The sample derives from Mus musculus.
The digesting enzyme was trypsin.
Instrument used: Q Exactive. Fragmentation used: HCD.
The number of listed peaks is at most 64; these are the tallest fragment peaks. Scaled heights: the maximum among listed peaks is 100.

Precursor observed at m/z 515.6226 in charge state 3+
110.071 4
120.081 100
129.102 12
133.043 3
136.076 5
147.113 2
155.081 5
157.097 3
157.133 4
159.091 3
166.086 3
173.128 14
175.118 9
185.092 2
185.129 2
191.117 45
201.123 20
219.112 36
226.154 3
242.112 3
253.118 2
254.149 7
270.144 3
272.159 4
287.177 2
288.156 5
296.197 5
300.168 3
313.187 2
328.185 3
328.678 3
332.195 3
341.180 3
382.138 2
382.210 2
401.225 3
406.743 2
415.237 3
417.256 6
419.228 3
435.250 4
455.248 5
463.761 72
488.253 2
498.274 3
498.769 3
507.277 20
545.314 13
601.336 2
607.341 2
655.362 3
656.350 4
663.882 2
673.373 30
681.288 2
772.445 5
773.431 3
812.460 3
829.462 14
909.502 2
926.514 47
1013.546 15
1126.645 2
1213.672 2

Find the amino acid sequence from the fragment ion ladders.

Since the precursor at m/z 515.6226 has charge 3+, its neutral mass is 1543.846 Da.

Start at 19.018 (water plus a proton) and follow the y series from the C-terminus:
y1 175.118: +156.100 = R
y? 417.256: +242.138 = a gap, perhaps E + L/I, or K + N
y? 545.314: +128.058 = Q
y? 673.373: +128.059 = Q
y? 772.445: +99.072 = V
y? 829.462: +57.017 = G
y? 926.514: +97.052 = P
y? 1013.546: +87.032 = S
y? 1213.672: +200.126 = a gap, perhaps L/I + S, or T + V
From the final y ion to the full peptide (MH+): 331.18 = an unassigned stretch

b fragments, read from the N-terminus, starting with one proton (1.007):
b2 219.112: +218.105 = a gap, perhaps A + F
b3 332.195: +113.083 = L/I
b4 419.228: +87.033 = S

b 419.228 plus y 1013.546 differs from the neutral mass plus two protons by 113.09 = L/I

Putting the steps together: {218.105}LSLSPGVQQ{242.138}R. This is not a full sequence. I and L are not distinguished.

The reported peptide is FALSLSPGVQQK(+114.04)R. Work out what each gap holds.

Gap 218.105 -> FA (218.106)
Gap 242.138 -> K(+114.04) (242.138)
Its calculated mass is 1543.847 Da, and the precursor gives 1543.846.

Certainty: secure, 99%
Assigned peaks: 120.08: immonium F; 129.10: GV-CO internal; 155.08: PG internal; 157.10: GV internal; 157.13: AL-CO internal; 173.13: LS-CO internal; 175.12: y1; 185.09: SP internal; 185.13: AL internal; 191.12: a2; 201.12: LS internal; 219.11: b2; 242.11: SPG internal; 254.15: PGV internal; 270.14: SLS-H2O internal; 272.16: ALS internal; 288.16: SLS internal; 328.68: y4-NH3²⁺; 332.20: b3; 341.18: SPGV internal; 382.21: PGVQ internal; 415.24: y6²⁺; 417.26: y2; 419.23: b4; 455.25: y7-NH3²⁺; 463.76: y7²⁺; 498.27: y8-H2O²⁺; 498.77: y8-NH3²⁺; 507.28: y8²⁺; 545.31: y3; 601.34: b6-H2O; 607.34: y10²⁺; 655.36: y11-NH3²⁺; 656.35: y4-NH3; 663.88: y11²⁺; 673.37: y4; 772.45: y5; 829.46: y6; 926.51: y7; 1013.55: y8; 1213.67: y10